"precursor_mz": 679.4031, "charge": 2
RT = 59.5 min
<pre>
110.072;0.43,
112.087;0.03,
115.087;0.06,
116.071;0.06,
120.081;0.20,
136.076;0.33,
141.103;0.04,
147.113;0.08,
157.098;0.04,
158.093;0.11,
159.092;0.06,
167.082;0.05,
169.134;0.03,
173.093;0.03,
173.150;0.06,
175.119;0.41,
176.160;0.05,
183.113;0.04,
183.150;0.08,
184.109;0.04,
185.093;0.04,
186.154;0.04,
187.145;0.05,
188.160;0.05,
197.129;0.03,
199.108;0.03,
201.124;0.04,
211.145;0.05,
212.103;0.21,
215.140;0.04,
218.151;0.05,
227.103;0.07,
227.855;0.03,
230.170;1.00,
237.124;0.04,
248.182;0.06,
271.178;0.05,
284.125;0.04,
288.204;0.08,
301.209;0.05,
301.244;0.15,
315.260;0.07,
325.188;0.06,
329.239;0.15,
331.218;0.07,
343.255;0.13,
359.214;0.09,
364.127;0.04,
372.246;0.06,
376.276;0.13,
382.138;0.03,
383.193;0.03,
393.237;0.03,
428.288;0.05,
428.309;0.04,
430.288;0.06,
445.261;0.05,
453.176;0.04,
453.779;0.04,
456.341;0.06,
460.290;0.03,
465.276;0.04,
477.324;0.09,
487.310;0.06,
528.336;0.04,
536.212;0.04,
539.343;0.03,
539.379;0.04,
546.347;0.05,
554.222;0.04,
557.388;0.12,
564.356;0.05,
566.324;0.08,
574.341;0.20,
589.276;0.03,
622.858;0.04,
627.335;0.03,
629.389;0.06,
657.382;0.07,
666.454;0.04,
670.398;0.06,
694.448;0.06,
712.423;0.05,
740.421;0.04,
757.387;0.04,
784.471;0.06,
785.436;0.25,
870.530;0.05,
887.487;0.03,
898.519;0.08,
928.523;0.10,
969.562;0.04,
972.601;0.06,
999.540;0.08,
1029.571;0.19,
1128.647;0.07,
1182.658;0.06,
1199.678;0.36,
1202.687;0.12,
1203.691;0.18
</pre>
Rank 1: (+229.16)-VTGSPNLATLR [confident]
PTMs: a TMT 6/10/11-plex tag on the N-terminus
Molecular formula: C56[13C]4H105N16[15N]O18
Intensity explained: 37%
Backbone bonds with an ion: 9 of 10
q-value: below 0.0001
Species: Drosophila melanogaster
What each peak is: Imm-R-17 at 112.087; y1-17 at 158.093; y1 at 175.119; cleaved tag at 230.170; y2-17 at 271.178; y2 at 288.204; a1 at 301.244; internal PNL at 325.188; b1 at 329.239; b2 at 430.288; y4 at 460.290; b3 at 487.310; a4 at 546.347; b4 at 574.341; p-18^2 at 670.398; y7 at 784.471; b6 at 785.436; a7 at 870.530; b7 at 898.519; y9 at 928.523; b8 at 969.562; y10 at 1029.571

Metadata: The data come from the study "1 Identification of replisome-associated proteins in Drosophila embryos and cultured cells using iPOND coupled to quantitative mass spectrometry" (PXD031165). Organism: Drosophila melanogaster. Experimental condition: extract: iPOND streptavidin pull-down of EdU-labelled nascent chromatin; multiplexed conditions: EdU pulse and thymidine chase replicates. Digested with trypsin. The data were collected using HCD fragmentation.